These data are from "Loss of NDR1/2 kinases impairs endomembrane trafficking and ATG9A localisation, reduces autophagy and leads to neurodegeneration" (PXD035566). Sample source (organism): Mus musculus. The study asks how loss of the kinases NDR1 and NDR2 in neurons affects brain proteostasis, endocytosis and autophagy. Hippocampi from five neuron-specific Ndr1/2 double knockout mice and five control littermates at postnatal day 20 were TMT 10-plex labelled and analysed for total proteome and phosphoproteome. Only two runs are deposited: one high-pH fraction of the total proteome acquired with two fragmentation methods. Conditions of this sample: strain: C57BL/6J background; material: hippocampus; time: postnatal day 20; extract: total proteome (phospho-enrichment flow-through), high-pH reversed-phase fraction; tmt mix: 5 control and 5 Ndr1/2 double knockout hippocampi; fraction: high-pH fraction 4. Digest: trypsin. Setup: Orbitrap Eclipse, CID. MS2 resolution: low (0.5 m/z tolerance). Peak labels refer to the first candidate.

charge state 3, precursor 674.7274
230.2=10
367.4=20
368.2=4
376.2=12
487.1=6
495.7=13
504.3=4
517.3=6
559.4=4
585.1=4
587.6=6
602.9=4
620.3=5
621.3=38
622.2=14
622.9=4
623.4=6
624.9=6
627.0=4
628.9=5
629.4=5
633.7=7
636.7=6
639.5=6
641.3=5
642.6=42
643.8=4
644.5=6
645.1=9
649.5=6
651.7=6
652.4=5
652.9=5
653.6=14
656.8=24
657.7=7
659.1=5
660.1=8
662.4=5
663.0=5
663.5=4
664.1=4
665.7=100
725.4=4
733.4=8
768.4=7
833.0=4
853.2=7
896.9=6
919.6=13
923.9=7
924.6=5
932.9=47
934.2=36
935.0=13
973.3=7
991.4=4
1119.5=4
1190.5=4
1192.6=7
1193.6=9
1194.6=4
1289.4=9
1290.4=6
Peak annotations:
| m/z | ion |
|---|---|
| 376.2 | y1+ |
| 733.4 | y2+ |
| 367.4 | y2++ |
| 919.6 | y4+ |
| 649.5 | y7++ |
| 768.4 | y9++ |
| 833.0 | y10++ |
| 487.1 | b2+ |
| 725.4 | b4+ |
| 495.7 | b6++ |
| 1289.4 | b9+ |
| 645.1 | b9++ |
| 1290.4 | b9+ M+1 |
What it could be:
- (+229.16)-QETHQHLADK(+229.16)K(+229.16) [confident, 99%]
Mods: a TMT 6/10/11-plex tag on the N-terminus, a TMT 6/10/11-plex tag on K10 and a TMT 6/10/11-plex tag on K11
Elemental formula: C80[13C]12H151N22[15N]3O25
Error: -1.1 ppm
Bonds covered: 7 of 10
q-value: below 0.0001
Neutral mass: 2021.160 Da